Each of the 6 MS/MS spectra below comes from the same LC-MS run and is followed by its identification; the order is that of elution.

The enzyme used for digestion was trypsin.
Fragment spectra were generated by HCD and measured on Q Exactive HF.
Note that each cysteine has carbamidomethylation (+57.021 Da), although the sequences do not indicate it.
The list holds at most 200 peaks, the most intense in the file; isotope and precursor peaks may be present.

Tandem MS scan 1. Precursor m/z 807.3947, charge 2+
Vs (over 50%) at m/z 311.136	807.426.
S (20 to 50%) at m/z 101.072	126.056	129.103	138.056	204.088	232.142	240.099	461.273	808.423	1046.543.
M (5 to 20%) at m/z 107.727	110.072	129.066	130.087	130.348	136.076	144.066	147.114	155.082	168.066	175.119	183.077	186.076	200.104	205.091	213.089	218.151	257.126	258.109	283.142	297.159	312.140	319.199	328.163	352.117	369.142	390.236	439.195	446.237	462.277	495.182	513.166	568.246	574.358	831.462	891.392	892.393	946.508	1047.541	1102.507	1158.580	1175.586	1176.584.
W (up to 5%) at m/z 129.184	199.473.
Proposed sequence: [-17.0265]-QAQQETNEQIAATAK
Probability correct: 99%
Neutral mass: 1612.775 Da
Ions assigned:
imm. Q: 101.072
y1-H2O: 129.103
y1-NH3: 130.087
y1: 147.114
a2: 155.082
b2: 183.077
int AQ: 200.104
y2: 218.151
int QE-H2O: 240.099
int QQ: 257.126
int QE: 258.109
a3: 283.142
b3: 311.136
b3 isotope: 312.140
y3: 319.199
int AQQ: 328.163
y4: 390.236
b4: 439.195
y5: 461.273
y5 isotope: 462.277
y6: 574.358
y8: 831.462
y10: 1046.543
y10 isotope: 1047.541
y11: 1175.586
y11 isotope: 1176.584

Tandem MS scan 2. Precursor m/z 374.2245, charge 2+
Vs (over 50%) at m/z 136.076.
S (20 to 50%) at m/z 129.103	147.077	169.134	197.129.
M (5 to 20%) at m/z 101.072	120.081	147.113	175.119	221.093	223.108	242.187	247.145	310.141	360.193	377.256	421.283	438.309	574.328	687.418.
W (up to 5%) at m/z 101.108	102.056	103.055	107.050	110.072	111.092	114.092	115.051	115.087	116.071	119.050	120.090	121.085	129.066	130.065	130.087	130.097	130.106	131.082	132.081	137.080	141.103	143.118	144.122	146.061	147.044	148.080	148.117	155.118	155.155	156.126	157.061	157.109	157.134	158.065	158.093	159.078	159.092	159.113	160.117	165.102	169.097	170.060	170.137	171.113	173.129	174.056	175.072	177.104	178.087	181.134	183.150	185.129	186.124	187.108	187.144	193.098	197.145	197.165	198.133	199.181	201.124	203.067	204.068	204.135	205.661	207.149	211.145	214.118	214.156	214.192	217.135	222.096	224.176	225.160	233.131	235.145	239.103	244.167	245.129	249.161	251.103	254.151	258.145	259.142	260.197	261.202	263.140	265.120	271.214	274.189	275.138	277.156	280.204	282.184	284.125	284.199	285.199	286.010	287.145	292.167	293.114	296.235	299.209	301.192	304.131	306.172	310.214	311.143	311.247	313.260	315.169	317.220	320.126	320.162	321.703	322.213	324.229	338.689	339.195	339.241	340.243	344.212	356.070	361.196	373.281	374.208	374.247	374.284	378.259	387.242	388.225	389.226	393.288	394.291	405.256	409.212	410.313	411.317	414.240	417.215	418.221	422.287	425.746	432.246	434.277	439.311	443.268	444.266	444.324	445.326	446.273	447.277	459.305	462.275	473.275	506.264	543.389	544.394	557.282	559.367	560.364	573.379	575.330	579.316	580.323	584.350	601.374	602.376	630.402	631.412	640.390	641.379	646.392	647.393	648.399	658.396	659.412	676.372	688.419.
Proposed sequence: KLPVYGA
Probability correct: 85%
Close rivals: something unlisted 15%
Neutral mass: 746.434 Da
Ions assigned:
a1: 101.108
y2-H2O: 129.066
imm. Y: 136.076
imm. Y isotope: 137.080
y2: 147.077
y2 isotope: 148.080
b4-NH3(2+): 211.145
a2: 214.192
b2-H2O: 224.176
b2-NH3: 225.160
b2: 242.187
b5(2+): 301.192
y3: 310.141
int LPV: 310.214
y3 isotope: 311.143
a3: 311.247
int VYG: 320.162
b3-NH3: 322.213
b3: 339.241
b3 isotope: 340.243
int PVY: 360.193
int PVY isotope: 361.196
y4: 409.212
a4: 410.313
a4 isotope: 411.317
int PVYG: 417.215
int PVYG isotope: 418.221
b4-NH3: 421.283
b4-NH3 isotope: 422.287
b4: 438.309
b4 isotope: 439.311
int LPVY: 473.275
y5: 506.264
a5: 573.379
b5-NH3: 584.350
b5: 601.374
b5 isotope: 602.376
a6: 630.402
b6-H2O: 640.390
b6: 658.396

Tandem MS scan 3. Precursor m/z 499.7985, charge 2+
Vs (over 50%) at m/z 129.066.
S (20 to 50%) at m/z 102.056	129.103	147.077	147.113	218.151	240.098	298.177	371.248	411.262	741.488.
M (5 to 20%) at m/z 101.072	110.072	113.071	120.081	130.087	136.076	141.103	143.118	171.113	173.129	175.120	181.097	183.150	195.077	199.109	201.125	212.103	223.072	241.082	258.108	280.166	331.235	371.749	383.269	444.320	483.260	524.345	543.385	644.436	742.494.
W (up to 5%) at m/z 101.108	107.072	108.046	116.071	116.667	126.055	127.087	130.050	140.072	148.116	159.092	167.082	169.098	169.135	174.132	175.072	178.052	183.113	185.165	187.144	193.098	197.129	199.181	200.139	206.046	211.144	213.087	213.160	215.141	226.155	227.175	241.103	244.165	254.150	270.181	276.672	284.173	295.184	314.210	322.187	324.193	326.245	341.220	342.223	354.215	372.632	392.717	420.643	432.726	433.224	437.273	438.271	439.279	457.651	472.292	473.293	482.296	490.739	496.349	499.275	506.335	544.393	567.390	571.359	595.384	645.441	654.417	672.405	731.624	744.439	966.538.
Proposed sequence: EQPTVILAK
Probability correct: 99%
Neutral mass: 997.582 Da
Ions assigned:
imm. Q: 101.072
imm. K: 101.108
a1: 102.056
y1-H2O: 129.103
y1-NH3: 130.087
y1: 147.113
y1 isotope: 148.116
y2-H2O: 200.139
y2-NH3: 201.125
y2: 218.151
b2-H2O: 240.098
b2-NH3: 241.082
b2-H2O isotope: 241.103
b2: 258.108
int PTV-H2O: 280.166
int PTV: 298.177
y3-NH3: 314.210
int VIL: 326.245
y3: 331.235
y7(2+): 371.248
y7(2+) isotope: 371.749
int PTVI: 411.262
y4: 444.320
int PTVIL: 524.345
y5: 543.385
y5 isotope: 544.393
int PTVILA: 595.384
y6: 644.436
y6 isotope: 645.441
y7: 741.488
y7 isotope: 742.494

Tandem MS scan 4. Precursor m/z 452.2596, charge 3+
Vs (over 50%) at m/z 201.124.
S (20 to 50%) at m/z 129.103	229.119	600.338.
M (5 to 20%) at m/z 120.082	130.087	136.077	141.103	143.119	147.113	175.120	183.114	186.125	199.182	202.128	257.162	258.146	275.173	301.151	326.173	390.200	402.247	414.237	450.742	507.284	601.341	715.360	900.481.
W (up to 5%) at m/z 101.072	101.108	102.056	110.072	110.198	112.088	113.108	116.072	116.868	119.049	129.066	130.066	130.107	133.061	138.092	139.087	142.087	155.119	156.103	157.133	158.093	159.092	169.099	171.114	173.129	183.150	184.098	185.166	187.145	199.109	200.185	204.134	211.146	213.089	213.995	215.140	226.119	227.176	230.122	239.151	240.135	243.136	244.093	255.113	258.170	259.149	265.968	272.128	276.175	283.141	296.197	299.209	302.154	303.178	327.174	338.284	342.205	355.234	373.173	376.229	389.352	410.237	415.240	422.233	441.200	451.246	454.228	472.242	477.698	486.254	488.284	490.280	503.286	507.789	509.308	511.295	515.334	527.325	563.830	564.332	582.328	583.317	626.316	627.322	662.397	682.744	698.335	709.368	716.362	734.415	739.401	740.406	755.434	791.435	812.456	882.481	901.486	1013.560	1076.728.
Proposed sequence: DLLLGKDPLDQK
Probability correct: 99%
Neutral mass: 1353.757 Da
Ions assigned:
imm. Q: 101.072
imm. K: 101.108
y1-H2O: 129.103
y1-NH3: 130.087
y1-H2O isotope: 130.107
y2(2+): 138.092
int LG-CO: 143.119
y1: 147.113
int LG: 171.114
int PL-CO: 183.150
int GK: 186.125
int LL-CO: 199.182
int LL-CO isotope: 200.185
a2: 201.124
a2 isotope: 202.128
int PL: 211.146
int DP: 213.089
int LL: 227.176
b2: 229.119
b2 isotope: 230.122
int DQ: 244.093
y2-H2O: 257.162
y2-NH3: 258.146
y2-NH3 isotope: 259.149
y2: 275.173
y2 isotope: 276.175
int LGK: 299.209
int GKD: 301.151
int GKD isotope: 302.154
int DPL: 326.173
int DPL isotope: 327.174
b3: 342.205
y3-NH3: 373.173
y3: 390.200
int LGKD: 414.237
int LGKD isotope: 415.240
y7(2+): 422.233
int DPLD: 441.200
int PLDQ: 454.228
y4-NH3: 486.254
y4: 503.286
y9(2+): 507.284
y9(2+) isotope: 507.789
y10(2+): 563.830
y10(2+) isotope: 564.332
y5-H2O: 582.328
y5-NH3: 583.317
y5: 600.338
y5 isotope: 601.341
y6-NH3: 698.335
y6: 715.360
y6 isotope: 716.362
b7: 755.434
y8: 900.481
y8 isotope: 901.486
y9: 1013.560

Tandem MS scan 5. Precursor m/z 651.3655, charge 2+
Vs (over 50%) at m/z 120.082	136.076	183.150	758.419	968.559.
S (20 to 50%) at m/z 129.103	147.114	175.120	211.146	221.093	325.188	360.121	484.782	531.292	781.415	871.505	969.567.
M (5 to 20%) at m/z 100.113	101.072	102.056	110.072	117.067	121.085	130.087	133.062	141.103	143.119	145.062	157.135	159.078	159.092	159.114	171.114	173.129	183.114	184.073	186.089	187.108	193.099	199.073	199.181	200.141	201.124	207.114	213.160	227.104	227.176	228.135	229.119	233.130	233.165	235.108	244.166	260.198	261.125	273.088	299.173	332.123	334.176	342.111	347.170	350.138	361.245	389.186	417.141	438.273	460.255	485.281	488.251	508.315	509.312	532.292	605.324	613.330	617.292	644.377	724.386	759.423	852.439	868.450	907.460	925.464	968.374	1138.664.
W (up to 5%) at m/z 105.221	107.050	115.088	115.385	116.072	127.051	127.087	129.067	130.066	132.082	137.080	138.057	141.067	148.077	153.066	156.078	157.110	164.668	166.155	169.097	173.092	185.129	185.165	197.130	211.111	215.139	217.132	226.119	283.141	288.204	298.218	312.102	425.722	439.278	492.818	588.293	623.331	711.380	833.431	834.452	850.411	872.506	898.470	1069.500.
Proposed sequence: YGLPLNLAIGDR
Probability correct: 99%
Neutral mass: 1300.716 Da
Ions assigned:
imm. Y: 136.076
imm. Y isotope: 137.080
y1-H2O: 157.110
y1: 175.120
a2: 193.099
b2: 221.093
int NLA: 299.173
int PLN: 325.188
b3: 334.176
y3: 347.170
int LPLN: 438.273
int LPLN isotope: 439.278
y4: 460.255
y9(2+): 484.782
y9(2+) isotope: 485.281
int PLNLA: 509.312
y5: 531.292
y5 isotope: 532.292
y6: 644.377
y7: 758.419
y7 isotope: 759.423
y8: 871.505
y8 isotope: 872.506
y9: 968.559
y9 isotope: 969.567
y11: 1138.664

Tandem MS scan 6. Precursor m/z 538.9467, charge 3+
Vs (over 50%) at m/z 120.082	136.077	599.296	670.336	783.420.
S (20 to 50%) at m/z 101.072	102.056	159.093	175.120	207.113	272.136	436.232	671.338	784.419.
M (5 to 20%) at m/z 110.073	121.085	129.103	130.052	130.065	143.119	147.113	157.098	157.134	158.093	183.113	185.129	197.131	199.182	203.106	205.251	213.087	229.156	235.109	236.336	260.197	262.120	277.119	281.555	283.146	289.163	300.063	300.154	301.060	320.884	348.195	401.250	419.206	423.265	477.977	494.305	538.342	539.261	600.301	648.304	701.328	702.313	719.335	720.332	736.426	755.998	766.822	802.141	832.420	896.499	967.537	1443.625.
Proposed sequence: VGSFEQALIAYFNR
Probability correct: 99%
Neutral mass: 1613.818 Da
Ions assigned:
imm. Q: 101.072
imm. E: 102.056
imm. F: 120.082
imm. F isotope: 121.085
a2: 129.103
imm. Y: 136.077
b2: 157.098
int AL-CO: 157.134
y1-NH3: 158.093
y1: 175.120
int AL: 185.129
int SF-CO: 207.113
int SF: 235.109
int FN: 262.120
y2-NH3: 272.136
int FE: 277.119
y2: 289.163
y4(2+): 300.154
int IAY: 348.195
y3-NH3: 419.206
y3: 436.232
y4: 599.296
y4 isotope: 600.301
b6: 648.304
y5: 670.336
y5 isotope: 671.338
b7-H2O: 701.328
b7-NH3: 702.313
b7: 719.335
b7 isotope: 720.332
y6: 783.420
y6 isotope: 784.419
b8: 832.420
y7: 896.499
y8: 967.537